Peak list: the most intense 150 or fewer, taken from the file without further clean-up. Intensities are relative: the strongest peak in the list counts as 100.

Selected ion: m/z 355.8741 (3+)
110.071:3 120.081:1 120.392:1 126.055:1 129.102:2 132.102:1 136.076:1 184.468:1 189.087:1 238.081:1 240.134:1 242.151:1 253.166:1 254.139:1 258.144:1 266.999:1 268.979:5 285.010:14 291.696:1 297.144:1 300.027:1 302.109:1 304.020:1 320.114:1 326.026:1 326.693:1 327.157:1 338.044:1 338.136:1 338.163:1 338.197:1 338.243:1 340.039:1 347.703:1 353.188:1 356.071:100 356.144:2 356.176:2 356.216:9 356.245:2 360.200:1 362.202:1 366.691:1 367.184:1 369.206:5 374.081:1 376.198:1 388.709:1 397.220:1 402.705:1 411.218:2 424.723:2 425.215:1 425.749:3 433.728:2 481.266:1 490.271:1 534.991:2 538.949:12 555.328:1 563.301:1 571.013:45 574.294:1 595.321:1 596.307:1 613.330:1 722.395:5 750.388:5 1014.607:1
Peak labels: 110.07 -> immonium H, 132.10 -> y1, 240.13 -> b2-H2O, 258.14 -> b2, 366.69 -> b6-H2O++, 367.18 -> b6-NH3++, 402.71 -> b7-NH3++, 411.22 -> b7++, 595.32 -> b5-H2O, 596.31 -> b5-NH3, 613.33 -> b5, 722.40 -> a6, 750.39 -> b6
Rank 1: KEVQQHALI
ID confidence: very likely, 90%
Modifications: none | Molecular formula: C47H80N14O14 | Theoretical neutral mass: 1064.5978 Da | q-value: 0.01 | Protein match: Zinc finger X-chromosomal protein (ZFX, P17010) | Protein's organism: Homo sapiens | Precursor neutral mass: 1064.600 Da

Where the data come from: The analysed material came from Homo sapiens. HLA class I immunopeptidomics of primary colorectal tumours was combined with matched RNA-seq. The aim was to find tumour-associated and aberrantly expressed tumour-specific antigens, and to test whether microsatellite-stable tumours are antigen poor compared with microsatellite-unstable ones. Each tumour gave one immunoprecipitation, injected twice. Conditions of this sample: material: primary tumor tissue (large intestine); clinical group: mucinous adenocarcinoma; extract: HLA class I peptides (W6/32 immunoprecipitation). The peptides went into the measurement without being digested by a protease. Instrument used: Orbitrap Ascend.